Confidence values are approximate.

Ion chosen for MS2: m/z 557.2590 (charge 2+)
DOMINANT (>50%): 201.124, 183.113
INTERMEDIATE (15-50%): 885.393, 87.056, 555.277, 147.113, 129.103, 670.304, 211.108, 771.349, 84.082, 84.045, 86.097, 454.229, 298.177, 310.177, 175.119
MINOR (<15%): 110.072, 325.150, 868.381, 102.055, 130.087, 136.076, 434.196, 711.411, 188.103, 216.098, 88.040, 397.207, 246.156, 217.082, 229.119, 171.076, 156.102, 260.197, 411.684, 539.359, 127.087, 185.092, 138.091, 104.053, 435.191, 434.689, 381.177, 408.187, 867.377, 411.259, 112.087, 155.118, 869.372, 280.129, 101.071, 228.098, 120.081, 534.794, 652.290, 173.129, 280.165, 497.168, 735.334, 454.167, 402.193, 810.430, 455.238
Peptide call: EVNTDTGSYK 99%
Calculated mass: 1112.4986 Da
Share of listed intensity explained: 63%
Cleavages seen: 8 of 9
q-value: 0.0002
Fragment matches: {"84.045": "imm. E-H2O", "84.082": "imm. K-NH3", "87.056": "imm. N", "88.040": "imm. D", "102.055": "a1+", "129.103": "y1-H2O+", "130.087": "y1-NH3+", "136.076": "imm. Y", "147.113": "y1+", "188.103": "int. NT-CO", "201.124": "a2+", "211.108": "b2-H2O+", "216.098": "int. NT", "217.082": "int. TD", "229.119": "b2+", "310.177": "y2+", "325.150": "b3-H2O+", "397.207": "y3+", "434.196": "y8-H2O++", "434.689": "y8-NH3++", "435.191": "y8-NH3++ isotope", "454.229": "y4+", "555.277": "y5+", "652.290": "y6-H2O+", "670.304": "y6+", "771.349": "y7+", "867.377": "y8-H2O+", "885.393": "y8+"}

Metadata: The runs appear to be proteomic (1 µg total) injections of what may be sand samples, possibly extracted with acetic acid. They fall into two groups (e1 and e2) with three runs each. The protein sample was treated with trypsin for digestion. Fragmentation technique: HCD.